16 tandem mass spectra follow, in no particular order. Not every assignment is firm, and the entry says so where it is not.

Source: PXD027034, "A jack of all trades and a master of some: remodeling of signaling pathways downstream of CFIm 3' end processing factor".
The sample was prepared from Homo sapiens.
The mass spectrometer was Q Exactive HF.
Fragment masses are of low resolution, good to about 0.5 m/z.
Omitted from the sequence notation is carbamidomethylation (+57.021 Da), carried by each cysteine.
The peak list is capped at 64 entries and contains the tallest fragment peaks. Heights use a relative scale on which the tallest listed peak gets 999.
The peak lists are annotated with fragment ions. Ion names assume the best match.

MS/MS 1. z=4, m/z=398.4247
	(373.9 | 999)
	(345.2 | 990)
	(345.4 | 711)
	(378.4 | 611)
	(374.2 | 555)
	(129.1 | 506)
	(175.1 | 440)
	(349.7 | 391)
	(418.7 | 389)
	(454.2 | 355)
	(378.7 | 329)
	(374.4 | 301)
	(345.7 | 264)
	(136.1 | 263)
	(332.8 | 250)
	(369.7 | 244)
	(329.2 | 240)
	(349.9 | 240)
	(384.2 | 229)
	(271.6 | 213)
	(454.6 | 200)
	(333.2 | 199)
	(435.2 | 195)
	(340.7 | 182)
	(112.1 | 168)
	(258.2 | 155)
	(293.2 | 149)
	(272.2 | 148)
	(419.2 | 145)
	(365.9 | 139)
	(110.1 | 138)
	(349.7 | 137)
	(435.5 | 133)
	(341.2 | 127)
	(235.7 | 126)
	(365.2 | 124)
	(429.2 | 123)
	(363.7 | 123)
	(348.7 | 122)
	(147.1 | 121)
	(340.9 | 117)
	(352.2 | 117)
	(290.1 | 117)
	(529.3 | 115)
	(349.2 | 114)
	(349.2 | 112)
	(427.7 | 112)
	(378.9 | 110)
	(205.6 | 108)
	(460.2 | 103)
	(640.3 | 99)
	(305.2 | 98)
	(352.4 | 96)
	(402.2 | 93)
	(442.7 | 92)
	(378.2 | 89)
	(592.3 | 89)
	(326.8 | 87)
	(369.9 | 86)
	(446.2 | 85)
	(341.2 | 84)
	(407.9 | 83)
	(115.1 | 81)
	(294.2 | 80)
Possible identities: no confident match

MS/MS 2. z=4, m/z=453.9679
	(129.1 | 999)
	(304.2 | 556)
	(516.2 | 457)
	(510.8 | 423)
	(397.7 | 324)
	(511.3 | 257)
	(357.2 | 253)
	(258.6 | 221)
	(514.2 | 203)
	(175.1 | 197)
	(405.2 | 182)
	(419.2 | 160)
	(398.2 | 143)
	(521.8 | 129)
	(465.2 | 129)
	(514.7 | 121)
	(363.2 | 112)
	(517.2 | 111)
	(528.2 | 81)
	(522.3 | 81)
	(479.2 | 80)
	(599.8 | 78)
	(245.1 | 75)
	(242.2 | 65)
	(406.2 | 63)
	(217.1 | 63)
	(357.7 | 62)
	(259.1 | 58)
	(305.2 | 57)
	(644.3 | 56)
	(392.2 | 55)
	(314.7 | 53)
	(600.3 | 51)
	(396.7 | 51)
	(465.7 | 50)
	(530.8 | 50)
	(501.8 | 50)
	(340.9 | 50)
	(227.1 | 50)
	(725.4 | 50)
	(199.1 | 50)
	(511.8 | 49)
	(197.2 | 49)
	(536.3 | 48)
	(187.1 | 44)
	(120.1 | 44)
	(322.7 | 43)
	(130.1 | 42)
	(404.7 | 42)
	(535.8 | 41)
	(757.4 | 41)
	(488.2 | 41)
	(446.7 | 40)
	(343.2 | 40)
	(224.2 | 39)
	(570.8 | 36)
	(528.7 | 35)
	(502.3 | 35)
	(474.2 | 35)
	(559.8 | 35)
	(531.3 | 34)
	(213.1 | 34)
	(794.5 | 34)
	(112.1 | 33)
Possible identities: no confident match

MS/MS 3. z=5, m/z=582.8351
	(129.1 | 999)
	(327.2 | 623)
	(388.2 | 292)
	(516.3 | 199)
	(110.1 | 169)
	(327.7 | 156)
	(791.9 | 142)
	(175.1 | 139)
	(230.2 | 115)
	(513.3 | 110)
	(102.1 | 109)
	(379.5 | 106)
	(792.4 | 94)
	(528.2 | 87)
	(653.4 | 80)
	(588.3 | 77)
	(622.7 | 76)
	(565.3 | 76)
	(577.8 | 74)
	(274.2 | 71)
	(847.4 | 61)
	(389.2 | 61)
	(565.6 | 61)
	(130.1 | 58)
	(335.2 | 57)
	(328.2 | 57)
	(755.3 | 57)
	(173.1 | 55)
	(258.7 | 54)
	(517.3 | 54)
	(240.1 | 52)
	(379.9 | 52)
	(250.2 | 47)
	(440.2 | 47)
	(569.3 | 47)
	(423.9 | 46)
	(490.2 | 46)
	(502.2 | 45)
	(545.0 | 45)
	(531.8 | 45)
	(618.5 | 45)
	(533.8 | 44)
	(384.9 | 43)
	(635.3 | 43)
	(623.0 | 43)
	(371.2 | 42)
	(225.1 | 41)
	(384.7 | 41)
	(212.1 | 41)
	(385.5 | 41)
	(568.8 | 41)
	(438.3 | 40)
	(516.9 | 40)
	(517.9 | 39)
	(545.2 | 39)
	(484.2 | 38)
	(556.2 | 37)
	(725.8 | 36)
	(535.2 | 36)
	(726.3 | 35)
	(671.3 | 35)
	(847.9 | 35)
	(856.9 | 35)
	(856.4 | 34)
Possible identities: unassigned

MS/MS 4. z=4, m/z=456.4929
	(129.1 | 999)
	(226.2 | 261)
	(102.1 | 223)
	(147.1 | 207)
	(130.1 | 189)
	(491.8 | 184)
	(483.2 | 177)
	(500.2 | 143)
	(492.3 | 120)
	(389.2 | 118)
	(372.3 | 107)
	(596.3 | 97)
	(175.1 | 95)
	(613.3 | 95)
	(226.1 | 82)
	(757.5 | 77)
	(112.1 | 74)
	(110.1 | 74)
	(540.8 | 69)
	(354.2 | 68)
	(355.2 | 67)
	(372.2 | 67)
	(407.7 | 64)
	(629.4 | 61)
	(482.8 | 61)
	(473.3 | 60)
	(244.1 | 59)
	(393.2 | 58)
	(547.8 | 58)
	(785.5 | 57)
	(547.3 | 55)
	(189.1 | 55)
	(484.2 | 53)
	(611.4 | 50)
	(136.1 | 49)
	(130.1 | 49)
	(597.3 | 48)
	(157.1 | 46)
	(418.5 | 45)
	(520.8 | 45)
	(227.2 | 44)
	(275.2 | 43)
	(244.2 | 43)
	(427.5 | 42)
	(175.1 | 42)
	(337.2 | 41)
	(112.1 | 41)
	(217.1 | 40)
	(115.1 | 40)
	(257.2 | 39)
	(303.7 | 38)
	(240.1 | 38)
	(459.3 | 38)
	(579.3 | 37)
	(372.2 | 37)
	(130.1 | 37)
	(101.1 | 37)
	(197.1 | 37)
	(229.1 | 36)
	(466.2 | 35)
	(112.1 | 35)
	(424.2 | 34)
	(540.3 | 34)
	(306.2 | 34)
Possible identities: no confident match

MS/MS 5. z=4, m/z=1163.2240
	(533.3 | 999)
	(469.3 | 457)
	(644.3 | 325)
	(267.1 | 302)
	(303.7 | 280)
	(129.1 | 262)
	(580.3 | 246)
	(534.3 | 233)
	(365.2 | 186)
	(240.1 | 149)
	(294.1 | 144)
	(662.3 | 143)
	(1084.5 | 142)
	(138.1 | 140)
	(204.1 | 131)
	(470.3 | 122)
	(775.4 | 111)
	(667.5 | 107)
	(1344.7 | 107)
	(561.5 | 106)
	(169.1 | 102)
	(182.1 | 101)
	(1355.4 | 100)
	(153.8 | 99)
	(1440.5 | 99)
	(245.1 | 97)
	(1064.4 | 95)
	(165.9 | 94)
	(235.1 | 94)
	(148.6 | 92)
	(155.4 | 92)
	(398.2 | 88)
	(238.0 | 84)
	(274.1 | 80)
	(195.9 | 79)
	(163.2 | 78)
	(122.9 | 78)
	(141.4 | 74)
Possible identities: no confident match

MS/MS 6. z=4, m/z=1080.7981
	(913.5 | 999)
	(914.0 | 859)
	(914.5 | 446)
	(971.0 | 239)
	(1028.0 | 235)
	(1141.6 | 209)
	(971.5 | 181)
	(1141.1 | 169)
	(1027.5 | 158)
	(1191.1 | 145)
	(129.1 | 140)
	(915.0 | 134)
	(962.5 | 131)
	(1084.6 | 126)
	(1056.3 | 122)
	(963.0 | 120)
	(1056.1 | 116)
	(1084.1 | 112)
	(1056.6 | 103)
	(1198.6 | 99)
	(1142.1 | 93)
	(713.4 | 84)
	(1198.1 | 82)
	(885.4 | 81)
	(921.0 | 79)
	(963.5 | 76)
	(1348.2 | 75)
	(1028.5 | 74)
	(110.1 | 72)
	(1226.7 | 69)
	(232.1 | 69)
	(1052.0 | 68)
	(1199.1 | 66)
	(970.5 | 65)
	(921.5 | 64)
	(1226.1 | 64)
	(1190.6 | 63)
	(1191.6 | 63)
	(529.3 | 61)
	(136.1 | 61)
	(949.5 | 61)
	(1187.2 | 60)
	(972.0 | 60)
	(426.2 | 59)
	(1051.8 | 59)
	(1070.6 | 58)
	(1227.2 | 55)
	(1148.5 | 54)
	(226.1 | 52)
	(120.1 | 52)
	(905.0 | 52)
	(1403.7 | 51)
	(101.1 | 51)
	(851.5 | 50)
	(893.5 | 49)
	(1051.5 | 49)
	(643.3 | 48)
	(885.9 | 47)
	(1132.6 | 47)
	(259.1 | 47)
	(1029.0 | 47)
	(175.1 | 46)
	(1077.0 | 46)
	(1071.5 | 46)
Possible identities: no reliable match

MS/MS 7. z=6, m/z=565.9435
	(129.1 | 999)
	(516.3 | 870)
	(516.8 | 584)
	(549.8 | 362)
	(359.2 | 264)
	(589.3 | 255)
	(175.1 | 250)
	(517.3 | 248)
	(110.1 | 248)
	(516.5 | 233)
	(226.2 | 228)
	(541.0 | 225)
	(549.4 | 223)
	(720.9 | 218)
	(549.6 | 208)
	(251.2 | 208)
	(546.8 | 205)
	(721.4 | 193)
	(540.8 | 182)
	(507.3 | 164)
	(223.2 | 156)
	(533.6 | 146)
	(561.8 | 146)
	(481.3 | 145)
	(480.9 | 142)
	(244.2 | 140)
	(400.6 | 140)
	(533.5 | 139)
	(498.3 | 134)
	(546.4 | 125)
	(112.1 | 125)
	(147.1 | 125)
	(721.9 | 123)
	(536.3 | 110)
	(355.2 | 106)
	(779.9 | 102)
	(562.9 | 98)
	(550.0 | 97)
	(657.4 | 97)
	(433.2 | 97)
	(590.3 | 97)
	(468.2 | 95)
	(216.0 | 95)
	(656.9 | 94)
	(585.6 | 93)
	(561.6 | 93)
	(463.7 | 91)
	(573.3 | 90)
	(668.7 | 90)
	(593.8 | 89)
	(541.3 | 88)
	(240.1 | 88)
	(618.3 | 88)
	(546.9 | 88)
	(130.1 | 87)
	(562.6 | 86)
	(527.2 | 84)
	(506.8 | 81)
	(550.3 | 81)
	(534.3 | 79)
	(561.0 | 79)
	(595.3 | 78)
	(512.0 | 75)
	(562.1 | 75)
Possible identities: unknown

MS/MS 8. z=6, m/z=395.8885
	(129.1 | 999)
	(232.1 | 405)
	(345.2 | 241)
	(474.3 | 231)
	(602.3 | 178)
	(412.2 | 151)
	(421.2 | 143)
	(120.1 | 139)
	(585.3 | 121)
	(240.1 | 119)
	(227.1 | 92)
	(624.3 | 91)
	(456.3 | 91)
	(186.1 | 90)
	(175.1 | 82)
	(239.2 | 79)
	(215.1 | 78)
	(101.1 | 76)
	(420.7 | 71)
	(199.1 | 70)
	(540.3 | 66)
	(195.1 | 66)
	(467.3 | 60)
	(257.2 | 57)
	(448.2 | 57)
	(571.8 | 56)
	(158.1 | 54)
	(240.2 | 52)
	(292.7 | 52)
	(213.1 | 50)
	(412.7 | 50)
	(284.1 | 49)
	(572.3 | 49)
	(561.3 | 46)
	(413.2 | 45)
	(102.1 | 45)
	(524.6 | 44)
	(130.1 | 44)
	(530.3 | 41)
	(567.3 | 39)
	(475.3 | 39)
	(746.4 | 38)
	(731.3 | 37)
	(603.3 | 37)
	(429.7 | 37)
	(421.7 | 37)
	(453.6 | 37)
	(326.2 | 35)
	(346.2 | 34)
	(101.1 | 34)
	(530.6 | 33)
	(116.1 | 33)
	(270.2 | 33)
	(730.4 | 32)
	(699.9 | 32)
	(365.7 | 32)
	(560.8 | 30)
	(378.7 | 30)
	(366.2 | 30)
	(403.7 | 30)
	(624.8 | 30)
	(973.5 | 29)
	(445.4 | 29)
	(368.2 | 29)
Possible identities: no confident match

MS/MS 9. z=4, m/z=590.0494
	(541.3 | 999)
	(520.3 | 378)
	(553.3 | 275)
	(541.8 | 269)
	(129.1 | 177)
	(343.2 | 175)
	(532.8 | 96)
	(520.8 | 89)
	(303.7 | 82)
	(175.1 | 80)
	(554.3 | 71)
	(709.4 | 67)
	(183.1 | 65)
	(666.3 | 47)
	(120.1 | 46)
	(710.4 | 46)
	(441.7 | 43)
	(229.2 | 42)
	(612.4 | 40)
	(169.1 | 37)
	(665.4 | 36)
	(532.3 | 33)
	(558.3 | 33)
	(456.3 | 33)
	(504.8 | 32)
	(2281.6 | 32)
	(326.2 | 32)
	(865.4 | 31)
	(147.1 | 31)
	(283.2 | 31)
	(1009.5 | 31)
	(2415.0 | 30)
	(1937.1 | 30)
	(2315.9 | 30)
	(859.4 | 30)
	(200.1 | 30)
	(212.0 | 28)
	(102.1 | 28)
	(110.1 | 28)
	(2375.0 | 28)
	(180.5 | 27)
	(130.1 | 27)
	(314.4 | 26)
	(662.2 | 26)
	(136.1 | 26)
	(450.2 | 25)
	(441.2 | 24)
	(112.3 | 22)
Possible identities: no peptide assigned

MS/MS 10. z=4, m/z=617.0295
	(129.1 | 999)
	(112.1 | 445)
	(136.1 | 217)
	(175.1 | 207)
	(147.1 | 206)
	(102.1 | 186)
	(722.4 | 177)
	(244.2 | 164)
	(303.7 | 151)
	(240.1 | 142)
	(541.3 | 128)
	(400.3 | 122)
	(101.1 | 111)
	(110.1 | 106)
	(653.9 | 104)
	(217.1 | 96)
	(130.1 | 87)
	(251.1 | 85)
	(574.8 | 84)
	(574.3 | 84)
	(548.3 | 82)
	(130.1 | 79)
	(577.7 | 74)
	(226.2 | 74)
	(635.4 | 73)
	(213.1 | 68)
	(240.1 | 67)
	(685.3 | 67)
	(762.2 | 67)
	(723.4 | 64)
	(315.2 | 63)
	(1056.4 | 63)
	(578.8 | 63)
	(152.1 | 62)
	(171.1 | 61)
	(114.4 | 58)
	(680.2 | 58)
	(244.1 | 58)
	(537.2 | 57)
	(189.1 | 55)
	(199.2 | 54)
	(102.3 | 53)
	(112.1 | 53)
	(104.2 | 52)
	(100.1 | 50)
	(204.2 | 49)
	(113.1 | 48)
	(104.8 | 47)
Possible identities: unknown

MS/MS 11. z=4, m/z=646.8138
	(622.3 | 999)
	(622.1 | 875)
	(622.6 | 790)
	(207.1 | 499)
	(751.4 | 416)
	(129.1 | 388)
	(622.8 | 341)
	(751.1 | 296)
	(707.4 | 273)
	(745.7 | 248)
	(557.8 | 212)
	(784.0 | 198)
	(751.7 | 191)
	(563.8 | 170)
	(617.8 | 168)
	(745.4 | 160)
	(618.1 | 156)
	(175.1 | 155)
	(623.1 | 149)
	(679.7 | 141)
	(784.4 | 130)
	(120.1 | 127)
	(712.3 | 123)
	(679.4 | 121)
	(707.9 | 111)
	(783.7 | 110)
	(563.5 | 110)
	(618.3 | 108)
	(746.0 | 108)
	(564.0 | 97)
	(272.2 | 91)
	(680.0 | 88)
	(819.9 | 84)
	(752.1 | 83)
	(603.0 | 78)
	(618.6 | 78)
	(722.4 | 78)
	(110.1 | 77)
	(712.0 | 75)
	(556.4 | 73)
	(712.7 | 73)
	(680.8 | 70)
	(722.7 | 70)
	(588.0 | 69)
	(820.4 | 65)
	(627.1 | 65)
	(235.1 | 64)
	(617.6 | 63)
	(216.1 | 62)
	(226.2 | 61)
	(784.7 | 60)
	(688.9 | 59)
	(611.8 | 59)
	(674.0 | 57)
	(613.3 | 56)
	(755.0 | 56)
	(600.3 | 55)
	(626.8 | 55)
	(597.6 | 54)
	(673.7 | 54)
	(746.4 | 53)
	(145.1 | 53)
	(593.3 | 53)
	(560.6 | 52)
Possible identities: no peptide assigned

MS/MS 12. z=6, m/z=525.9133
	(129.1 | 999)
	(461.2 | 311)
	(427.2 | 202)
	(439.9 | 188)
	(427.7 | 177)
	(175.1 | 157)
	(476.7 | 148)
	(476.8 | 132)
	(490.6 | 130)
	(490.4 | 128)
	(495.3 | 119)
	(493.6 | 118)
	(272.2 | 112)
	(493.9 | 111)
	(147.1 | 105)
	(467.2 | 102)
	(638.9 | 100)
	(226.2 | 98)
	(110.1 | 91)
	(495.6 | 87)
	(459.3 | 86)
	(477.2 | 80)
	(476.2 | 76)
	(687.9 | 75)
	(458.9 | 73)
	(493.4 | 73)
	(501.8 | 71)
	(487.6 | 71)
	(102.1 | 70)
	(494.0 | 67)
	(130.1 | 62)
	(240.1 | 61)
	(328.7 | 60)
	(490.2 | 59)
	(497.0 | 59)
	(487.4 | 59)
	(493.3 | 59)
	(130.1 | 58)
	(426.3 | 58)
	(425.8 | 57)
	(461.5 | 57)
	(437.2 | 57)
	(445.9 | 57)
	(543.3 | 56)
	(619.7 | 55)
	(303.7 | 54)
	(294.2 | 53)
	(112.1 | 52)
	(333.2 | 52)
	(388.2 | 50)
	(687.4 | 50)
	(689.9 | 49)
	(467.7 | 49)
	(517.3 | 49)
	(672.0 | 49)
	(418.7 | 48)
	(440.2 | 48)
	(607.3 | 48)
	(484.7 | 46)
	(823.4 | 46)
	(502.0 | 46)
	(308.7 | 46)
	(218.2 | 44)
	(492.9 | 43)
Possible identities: unassigned

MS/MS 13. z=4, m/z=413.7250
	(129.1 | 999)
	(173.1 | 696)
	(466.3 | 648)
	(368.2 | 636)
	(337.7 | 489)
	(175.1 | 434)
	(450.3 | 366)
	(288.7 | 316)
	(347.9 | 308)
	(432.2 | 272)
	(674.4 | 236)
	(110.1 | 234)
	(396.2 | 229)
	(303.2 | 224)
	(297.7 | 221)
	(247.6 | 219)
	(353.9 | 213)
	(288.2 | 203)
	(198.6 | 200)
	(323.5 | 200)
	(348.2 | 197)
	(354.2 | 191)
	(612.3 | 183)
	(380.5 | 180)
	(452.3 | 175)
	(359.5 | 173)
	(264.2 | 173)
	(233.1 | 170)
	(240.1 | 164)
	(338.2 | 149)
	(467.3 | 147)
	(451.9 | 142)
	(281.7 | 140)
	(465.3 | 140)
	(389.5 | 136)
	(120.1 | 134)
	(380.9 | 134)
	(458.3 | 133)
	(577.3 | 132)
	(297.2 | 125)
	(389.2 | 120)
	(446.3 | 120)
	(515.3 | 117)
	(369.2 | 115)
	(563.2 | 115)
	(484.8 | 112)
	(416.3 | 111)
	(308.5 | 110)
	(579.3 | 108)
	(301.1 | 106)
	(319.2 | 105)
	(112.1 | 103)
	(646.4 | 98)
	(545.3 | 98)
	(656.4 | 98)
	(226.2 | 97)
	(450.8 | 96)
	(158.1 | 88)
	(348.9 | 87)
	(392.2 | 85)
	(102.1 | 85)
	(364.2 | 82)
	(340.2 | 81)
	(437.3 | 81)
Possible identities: no reliable match

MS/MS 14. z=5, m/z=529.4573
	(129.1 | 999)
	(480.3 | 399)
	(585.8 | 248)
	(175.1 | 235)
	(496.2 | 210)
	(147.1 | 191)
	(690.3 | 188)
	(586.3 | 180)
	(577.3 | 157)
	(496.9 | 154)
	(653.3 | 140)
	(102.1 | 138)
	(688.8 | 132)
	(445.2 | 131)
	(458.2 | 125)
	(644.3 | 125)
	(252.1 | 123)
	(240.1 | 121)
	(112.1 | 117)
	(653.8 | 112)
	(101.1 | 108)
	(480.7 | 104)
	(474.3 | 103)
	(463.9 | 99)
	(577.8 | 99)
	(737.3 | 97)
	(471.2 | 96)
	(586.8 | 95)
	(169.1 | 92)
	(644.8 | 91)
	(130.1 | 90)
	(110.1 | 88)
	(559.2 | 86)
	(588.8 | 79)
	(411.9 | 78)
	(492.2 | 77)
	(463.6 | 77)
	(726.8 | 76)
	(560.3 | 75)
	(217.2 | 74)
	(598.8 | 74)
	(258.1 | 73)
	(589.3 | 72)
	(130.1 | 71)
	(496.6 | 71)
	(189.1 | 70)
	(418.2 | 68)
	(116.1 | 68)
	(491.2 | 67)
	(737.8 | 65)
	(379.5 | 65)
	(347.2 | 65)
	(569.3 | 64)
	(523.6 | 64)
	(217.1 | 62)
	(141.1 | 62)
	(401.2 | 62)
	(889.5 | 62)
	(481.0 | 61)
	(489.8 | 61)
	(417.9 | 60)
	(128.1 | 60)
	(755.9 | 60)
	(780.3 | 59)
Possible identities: not identified

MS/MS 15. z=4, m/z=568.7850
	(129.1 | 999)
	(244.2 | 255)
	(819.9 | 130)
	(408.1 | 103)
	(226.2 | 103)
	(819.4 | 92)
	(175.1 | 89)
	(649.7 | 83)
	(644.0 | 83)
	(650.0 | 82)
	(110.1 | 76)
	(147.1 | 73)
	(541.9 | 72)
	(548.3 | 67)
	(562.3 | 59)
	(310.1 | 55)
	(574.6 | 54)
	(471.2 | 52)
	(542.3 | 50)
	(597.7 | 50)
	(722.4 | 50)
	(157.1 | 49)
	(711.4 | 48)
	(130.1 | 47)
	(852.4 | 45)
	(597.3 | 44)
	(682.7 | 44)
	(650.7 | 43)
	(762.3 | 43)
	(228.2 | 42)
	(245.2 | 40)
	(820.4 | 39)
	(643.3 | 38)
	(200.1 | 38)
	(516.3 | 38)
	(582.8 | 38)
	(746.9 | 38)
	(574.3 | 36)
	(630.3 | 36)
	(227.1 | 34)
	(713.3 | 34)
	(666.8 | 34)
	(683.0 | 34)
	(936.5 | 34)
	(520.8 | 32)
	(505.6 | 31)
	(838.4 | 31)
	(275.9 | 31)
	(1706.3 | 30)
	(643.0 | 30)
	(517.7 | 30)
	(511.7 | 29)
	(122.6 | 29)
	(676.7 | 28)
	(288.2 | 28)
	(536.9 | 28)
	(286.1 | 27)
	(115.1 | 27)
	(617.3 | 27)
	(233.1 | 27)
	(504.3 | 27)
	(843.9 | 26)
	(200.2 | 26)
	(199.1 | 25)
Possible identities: no confident match

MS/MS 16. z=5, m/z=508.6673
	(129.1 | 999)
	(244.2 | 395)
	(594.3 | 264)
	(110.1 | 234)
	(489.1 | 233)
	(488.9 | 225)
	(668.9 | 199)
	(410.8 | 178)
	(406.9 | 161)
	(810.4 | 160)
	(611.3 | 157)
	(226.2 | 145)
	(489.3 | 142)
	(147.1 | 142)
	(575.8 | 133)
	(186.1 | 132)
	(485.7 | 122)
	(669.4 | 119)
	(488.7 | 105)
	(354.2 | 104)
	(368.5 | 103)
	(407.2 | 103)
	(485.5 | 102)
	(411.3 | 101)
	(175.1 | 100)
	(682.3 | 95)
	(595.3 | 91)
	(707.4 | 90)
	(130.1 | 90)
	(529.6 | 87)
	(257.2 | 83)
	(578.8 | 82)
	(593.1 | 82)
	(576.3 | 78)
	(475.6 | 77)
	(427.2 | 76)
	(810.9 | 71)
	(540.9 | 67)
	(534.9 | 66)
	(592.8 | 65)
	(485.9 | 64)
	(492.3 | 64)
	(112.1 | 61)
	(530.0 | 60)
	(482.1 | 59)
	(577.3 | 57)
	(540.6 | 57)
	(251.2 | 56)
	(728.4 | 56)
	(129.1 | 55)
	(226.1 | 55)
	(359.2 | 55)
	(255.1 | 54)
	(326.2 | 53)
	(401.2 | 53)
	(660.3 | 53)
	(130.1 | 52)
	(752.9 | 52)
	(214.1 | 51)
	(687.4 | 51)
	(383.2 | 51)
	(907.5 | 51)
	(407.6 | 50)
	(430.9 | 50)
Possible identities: no peptide assigned